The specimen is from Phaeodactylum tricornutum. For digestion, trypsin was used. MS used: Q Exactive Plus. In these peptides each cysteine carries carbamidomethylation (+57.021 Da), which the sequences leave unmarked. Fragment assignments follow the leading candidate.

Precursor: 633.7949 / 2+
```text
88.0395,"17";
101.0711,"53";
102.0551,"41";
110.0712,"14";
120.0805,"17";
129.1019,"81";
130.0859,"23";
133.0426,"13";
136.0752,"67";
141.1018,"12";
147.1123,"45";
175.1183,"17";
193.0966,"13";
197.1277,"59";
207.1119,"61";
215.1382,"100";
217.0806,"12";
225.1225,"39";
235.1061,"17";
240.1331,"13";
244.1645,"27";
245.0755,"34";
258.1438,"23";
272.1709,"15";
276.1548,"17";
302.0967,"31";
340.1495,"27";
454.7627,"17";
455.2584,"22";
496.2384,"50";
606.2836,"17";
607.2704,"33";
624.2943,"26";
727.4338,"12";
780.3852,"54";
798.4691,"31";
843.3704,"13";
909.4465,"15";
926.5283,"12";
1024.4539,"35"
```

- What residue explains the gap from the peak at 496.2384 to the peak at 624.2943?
  Subtraction gives 128.0559, which matches the residue mass of glutamine (Q) (128.0586).

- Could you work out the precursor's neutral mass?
  By the relation M = (m/z − 1.00728) × 2, M is 1265.575 Da.

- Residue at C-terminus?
  K (lysine).

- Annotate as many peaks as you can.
  147.1123 y1 +K
276.1548 y2 +E
496.2384 y4 +GY
624.2943 y5 +Q
780.3852 y7 +GV
1024.4539 y9 +DE
129.1019 y1-H2O
130.0859 y1-NH3
258.1438 y2-H2O
606.2836 y5-H2O
607.2704 y5-NH3
225.1225 b2-H2O
340.1495 b3-H2O
102.0551 a1
215.1382 a2
217.0806 int(DE-CO)
245.0755 int(DE)
302.0967 int(DEG)
88.0395 imm. D
101.0711 imm. Q
136.0752 imm. Y

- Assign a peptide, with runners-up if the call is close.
  ELDEGVQGYEK - confident

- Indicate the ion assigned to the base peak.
  The identity of the m/z 215.1382 peak is a2: the first 2 residues (EL), charge 1+, minus CO.

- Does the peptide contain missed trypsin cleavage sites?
  Zero missed sites.